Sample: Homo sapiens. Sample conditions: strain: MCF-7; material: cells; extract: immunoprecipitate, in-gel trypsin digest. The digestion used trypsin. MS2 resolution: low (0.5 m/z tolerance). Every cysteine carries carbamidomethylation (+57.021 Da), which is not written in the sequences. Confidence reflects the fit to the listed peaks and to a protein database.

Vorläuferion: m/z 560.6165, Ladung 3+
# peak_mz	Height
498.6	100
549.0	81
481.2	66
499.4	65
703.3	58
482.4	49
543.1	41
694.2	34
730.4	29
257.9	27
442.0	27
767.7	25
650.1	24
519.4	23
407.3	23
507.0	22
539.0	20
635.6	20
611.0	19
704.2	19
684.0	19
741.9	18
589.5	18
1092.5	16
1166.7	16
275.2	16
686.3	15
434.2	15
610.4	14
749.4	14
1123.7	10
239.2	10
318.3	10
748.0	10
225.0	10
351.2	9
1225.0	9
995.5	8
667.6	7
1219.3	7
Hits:
1) ADSHKEQAPKPSEQK | 0.99
Modified residues: none
Chemical formula: C70H114N22O26
Precursor error: +0.1 ppm
Protein's organism: Homo sapiens
Precursor neutral mass: 1678.828 Da
Ion assignments: 498.6 is y13^3+; 703.3 is b13^2+; 482.4 is b9^2+; 767.7 is b14^2+; 407.3 is y7^2+; 507.0 is y9^2+; 635.6 is y11^2+; 1092.5 is b10; 275.2 is y2; 995.5 is y9-17